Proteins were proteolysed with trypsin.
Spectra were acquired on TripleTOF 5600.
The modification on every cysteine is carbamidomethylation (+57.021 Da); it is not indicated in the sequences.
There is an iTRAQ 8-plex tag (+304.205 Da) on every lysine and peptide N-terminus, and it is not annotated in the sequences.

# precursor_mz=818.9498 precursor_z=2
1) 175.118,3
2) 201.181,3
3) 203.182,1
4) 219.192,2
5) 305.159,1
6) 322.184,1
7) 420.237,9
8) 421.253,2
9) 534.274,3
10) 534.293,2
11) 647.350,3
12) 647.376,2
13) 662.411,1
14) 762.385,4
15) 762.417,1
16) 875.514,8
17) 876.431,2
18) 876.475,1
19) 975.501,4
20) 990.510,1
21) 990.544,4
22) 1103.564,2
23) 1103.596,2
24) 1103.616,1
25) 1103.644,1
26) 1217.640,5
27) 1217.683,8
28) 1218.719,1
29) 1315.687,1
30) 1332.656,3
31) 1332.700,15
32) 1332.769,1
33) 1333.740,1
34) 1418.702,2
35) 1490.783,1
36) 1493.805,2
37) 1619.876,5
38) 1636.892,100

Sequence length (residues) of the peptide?
Length: 11 residues.

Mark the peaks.
y1 (175.12), y2 (322.18), y3 (421.25), y5 (662.41), y7 (875.51), y8 (990.54), y9 (1103.62), y10 (1217.68), b1 (420.24), b2 (534.27), b3 (647.38), b4 (762.39), b5 (876.43), b6 (975.50), b7 (1103.56), y2-17 (305.16), precursor (1636.89)

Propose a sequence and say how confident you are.
1) DNIDNVQIVFR [0.99]